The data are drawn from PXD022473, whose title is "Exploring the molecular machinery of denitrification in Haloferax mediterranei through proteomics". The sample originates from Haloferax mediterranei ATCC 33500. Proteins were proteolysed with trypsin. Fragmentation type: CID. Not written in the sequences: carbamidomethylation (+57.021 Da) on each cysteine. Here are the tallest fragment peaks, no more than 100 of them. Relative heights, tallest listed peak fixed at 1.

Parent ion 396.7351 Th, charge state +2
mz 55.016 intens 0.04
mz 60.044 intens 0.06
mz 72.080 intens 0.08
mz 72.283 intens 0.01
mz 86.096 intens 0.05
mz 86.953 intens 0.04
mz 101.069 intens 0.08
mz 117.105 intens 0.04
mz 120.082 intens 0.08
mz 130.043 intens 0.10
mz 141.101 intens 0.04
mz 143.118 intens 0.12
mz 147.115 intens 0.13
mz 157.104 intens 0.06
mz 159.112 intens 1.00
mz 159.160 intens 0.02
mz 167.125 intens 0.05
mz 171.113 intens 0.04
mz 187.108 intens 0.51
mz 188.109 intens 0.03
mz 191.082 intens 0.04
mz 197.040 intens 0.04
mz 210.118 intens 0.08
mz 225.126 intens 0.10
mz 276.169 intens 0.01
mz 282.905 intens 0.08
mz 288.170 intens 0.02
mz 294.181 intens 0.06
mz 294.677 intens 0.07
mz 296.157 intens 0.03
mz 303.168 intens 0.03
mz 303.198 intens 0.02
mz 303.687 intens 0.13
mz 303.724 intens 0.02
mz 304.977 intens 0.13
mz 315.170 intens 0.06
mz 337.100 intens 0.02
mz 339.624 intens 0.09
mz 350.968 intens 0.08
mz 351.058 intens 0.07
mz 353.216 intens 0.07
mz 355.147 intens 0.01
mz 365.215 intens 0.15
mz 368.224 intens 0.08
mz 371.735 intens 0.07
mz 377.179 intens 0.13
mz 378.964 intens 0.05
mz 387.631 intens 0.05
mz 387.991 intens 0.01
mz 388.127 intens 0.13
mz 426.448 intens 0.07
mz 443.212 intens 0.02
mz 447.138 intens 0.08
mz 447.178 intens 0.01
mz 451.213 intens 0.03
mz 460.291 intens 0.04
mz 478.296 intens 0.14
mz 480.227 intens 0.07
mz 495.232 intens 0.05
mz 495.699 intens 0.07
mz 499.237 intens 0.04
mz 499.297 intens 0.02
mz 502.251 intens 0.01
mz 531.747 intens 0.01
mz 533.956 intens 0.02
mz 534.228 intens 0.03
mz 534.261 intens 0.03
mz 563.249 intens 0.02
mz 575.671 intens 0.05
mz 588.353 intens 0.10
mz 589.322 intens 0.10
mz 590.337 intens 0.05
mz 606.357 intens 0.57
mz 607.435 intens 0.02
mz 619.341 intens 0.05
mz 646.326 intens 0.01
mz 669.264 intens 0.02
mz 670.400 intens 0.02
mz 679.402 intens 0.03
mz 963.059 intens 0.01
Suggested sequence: SVQLAFK 0.99
Molecular formula: C37H61N9O10
Calculated monoisotopic mass: 791.4541 Da
Explained intensity: 50%
Precursor neutral mass: 791.456 Da
Annotated peaks: 60.044 a1; 72.080 V immonium; 86.096 L/I immonium; 120.082 F immonium; 147.115 y1; 159.112 a2; 187.108 b2; 276.169 y2-H2O; 294.181 y2; 303.687 y5²⁺; 315.170 b3; 353.216 y6²⁺; 365.215 y3; 460.291 y4-H2O; 478.296 y4; 606.357 y5